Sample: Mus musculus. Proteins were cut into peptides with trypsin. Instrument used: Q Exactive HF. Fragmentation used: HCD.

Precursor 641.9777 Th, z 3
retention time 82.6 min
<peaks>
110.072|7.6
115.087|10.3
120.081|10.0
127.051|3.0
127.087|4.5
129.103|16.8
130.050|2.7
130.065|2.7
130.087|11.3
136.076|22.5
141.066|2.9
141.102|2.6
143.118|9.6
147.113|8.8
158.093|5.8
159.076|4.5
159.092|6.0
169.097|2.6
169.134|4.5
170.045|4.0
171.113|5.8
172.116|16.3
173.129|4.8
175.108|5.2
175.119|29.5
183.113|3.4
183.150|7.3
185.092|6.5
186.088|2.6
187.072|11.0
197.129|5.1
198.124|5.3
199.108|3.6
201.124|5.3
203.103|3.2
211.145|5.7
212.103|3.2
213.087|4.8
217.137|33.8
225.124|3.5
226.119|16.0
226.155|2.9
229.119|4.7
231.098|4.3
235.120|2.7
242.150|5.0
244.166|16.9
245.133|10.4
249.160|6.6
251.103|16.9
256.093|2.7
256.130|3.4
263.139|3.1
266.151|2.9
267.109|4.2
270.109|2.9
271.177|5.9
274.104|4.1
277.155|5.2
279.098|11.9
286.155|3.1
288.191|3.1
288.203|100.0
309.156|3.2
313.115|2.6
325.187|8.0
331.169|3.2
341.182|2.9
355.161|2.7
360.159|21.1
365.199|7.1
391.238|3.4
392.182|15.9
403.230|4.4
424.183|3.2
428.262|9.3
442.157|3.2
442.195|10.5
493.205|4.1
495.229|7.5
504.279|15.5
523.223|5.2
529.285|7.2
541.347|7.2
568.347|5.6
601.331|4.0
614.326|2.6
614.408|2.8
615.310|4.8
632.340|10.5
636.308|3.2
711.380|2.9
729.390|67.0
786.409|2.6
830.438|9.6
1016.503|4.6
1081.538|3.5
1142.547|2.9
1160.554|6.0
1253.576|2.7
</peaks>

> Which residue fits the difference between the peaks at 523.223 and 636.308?
The residue matching the gap of 113.085 is leucine or isoleucine (L/I), residue mass 113.084.

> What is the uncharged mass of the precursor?
Multiplying (m/z − 1.00728) by 3 gives a neutral mass of 1922.911 Da.

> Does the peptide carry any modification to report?
Negative.

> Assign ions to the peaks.
immonium Y = 136.076, y1-17 = 158.093, int. GE-28 = 159.076, int. TP-28 = 171.113, y1 = 175.119, int. QG = 186.088, int. GE = 187.072, int. PQ-28 = 198.124, int. TP = 199.108, int. LD-28 = 201.124, int. ET-28 = 203.103, int. ET-18 = 213.087, a2 = 217.137, int. PQ = 226.119, int. LD = 229.119, int. ET = 231.098, int. LQ = 242.150, b2 = 245.133, int. YL-28 = 249.160, int. DY-28 = 251.103, int. SGE-18 = 256.093, y2-17 = 271.177, int. SGE = 274.104, int. YL = 277.155, int. DY = 279.098, y2 = 288.203, b3 = 360.159, y6(2+) = 365.199, int. LDY = 392.182, y3 = 403.230, int. PQTD = 442.195, a4 = 495.229, y4 = 504.279, b4 = 523.223, y5-18 = 614.326, y5-17 = 615.310, y5 = 632.340, b5 = 636.308, y6-18 = 711.380, y6 = 729.390, y7 = 830.438, y9 = 1016.503, y11-18 = 1142.547, y11 = 1160.554

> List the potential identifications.
* MLDYLQGSGETPQTDIR | 0.99

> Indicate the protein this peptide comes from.
Neutral alpha-glucosidase AB (Ganab, Q8BHN3), residues 338 to 354.

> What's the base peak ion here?
The signal at m/z 288.203 is annotated y2: the last 2 residues (IR), charge 1+.

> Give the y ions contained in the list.
y1, y2, y3, y4, y5, y6, y7, y9 and y11.

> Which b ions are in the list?
b2, b3, b4 and b5.